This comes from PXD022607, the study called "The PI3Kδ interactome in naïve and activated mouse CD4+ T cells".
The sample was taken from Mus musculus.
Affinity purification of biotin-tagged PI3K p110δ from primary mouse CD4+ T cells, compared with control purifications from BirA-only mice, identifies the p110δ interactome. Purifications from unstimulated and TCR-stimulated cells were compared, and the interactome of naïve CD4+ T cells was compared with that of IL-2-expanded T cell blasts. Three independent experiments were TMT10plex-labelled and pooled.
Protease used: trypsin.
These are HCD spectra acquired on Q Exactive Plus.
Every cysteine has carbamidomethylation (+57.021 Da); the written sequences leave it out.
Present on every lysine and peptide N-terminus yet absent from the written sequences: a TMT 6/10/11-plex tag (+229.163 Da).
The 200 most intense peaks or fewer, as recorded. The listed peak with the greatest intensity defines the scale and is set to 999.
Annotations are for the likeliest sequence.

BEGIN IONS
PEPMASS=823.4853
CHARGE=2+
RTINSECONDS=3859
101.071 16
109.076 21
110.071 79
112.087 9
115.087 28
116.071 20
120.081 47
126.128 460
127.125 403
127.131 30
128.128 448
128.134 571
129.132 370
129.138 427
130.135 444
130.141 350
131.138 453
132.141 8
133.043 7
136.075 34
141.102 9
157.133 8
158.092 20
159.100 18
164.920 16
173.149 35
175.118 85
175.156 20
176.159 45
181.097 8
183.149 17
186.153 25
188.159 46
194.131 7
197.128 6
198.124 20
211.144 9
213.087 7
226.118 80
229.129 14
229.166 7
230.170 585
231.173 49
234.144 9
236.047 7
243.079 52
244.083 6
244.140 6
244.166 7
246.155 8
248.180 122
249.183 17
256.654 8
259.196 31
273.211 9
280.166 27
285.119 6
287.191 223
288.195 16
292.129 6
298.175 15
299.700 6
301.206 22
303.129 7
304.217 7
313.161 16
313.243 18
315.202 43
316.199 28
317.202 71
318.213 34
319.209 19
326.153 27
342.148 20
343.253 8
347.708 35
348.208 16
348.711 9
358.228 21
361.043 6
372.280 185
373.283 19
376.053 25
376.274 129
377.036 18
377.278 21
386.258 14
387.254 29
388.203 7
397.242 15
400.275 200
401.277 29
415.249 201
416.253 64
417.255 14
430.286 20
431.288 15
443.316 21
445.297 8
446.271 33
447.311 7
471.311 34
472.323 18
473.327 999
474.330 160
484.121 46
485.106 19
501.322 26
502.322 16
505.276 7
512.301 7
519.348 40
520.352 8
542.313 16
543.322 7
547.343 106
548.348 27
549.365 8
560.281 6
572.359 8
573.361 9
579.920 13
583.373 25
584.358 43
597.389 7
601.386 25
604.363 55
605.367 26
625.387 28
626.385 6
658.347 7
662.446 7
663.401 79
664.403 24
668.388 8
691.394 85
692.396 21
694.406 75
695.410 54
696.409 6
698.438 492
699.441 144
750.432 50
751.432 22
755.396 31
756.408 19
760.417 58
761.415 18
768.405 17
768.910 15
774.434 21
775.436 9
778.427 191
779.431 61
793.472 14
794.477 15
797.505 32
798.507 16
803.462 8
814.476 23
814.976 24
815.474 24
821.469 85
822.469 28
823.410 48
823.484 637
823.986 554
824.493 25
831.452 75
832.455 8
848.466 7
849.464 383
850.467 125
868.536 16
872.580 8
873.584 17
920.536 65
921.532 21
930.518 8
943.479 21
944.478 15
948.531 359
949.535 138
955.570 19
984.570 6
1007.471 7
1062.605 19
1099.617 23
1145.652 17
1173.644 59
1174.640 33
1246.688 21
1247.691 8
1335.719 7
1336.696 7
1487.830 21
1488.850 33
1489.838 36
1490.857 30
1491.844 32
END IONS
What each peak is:
376.274,y1
473.327,y2
601.386,y3
698.438,y4
797.505,y5
868.536,y6
955.570,y7
1099.617,y9
1246.688,y10
287.191,b1
400.275,b2
547.343,b3
604.363,b4
691.394,b5
778.427,b6
849.464,b7
948.531,b8
1173.644,b10
583.373,y3-H2O
584.358,y3-NH3
760.417,b6-H2O
831.452,b7-H2O
930.518,b8-H2O
259.196,a1
372.280,a2
519.348,a3
663.401,a5
750.432,a6
821.469,a7
920.536,a8
1145.652,a10
814.476,precursor-H2O++
823.484,precursor++
197.128,internal VP
198.124,internal PQ-CO
226.118,internal PQ
292.129,internal FGS
303.129,internal GSSA
101.071,imm. Q
120.081,imm. F
230.170,tag ion
126.128,reporter ion
127.125,reporter ion
127.131,reporter ion
128.128,reporter ion
128.134,reporter ion
129.132,reporter ion
129.138,reporter ion
130.135,reporter ion
130.141,reporter ion
131.138,reporter ion
132.141,reporter ion isotope
231.173,tag ion isotope
288.195,b1 isotope
373.283,a2 isotope
377.278,y1 isotope
401.277,b2 isotope
474.330,y2 isotope
520.352,a3 isotope
548.348,b3 isotope
605.367,b4 isotope
664.403,a5 isotope
692.396,b5 isotope
699.441,y4 isotope
751.432,a6 isotope
761.415,b6-H2O isotope
779.431,b6 isotope
798.507,y5 isotope
814.976,precursor-H2O++ isotope
815.474,precursor-H2O++ 2nd isotope
822.469,a7 isotope
823.986,precursor++ isotope
824.493,precursor++ 2nd isotope
832.455,b7-H2O isotope
850.467,b7 isotope
921.532,a8 isotope
949.535,b8 isotope
1174.640,b10 isotope
1247.691,y10 isotope
Ranked matches:
* GIFGSSAVPQPK (0.99)
Modifications: only the fixed ones | Share of listed intensity explained: 81% | Backbone bonds with an ion: 11 of 11 | Protein's organism: Mus musculus | Order not shown by the fragments: none